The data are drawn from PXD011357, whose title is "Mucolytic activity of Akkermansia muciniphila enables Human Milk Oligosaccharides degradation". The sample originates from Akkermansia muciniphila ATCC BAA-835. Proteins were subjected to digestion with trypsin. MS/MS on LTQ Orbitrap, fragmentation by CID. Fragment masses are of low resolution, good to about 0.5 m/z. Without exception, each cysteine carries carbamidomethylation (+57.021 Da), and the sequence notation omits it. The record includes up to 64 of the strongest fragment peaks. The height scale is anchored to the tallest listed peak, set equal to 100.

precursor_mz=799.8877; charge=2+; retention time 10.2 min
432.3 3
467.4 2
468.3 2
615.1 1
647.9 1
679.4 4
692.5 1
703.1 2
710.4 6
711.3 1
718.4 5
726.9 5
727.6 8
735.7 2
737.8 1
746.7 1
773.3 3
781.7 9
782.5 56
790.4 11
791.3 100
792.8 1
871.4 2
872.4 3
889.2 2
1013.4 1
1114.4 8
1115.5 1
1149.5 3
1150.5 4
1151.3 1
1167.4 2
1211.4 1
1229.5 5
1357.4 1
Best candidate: QIKDTTSDYDREK [0.99]
Formula: C66H107N19O27
Matched intensity: 25%
Backbone bonds with an ion: 5 of 12
From protein: Chaperonin GroEL (groEL, B2UKV8)
Protein's organism: Akkermansia muciniphila
Neutral mass: 1597.761 Da
Annotated peaks: 432.3 = y3 | 710.4 = y5 | 1114.4 = y9 | 1229.5 = y10 | 679.4 = y11²⁺ | 1167.4 = b10 | 727.6 = y12-NH3²⁺ | 468.3 = b4-NH3 | 871.4 = b8-H2O | 872.4 = b8-NH3 | 1149.5 = b10-H2O | 1150.5 = b10-NH3 | 790.4 = prec-H2O²⁺ | 711.3 = y5 isotope | 1115.5 = y9 isotope | 1151.3 = b10-NH3 isotope